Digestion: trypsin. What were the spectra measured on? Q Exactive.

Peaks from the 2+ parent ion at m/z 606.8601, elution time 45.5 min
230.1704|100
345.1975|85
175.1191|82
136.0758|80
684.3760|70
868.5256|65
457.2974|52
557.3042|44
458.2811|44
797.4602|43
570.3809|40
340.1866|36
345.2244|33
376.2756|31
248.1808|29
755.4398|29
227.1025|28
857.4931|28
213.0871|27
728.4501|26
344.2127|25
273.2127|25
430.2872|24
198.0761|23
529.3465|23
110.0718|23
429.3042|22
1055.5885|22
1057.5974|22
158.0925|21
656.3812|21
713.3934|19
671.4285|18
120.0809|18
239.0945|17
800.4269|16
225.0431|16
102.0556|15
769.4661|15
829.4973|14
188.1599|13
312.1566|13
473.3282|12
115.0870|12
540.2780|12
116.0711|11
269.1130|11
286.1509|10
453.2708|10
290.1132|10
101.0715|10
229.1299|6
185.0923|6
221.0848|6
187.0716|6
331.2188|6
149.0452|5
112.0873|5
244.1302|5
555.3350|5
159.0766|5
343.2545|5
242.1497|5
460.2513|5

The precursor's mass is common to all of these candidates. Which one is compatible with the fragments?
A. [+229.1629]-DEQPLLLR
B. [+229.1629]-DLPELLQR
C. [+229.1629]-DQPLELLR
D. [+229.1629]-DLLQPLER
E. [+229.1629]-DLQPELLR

Which one? B, [+229.1629]-DLPELLQR. Matched ions (b and y): 3 for A, 9 for B, 3 for C, 5 for D and 5 for E.

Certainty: very strong, 99%
Matched peaks: y1 at 175.1191, y4 at 529.3465, y6 at 755.4398, y7 at 868.5256, b1 at 345.1975, b2 at 458.2811, b3 at 555.3350, b4 at 684.3760, b5 at 797.4602, y1-NH3 at 158.0925, y2-NH3 at 286.1509, a2 at 430.2872, a4 at 656.3812, a5 at 769.4661, int. LPE at 340.1866, int. LPEL at 453.2708, imm Q at 101.0715, imm E at 102.0556, imm R-NH3 at 112.0873, cleaved tag at 230.1704
Probably co-isolated: [+229.1629]-NLLTGEYSGVPDVAR (3+), giving y3 at 345.2244, b2 at 457.2974, y4 at 460.2513, y5 at 557.3042, b3 at 570.3809, b4 at 671.4285, y7 at 713.3934, b5 at 728.4501, y8 at 800.4269, b6 at 857.4931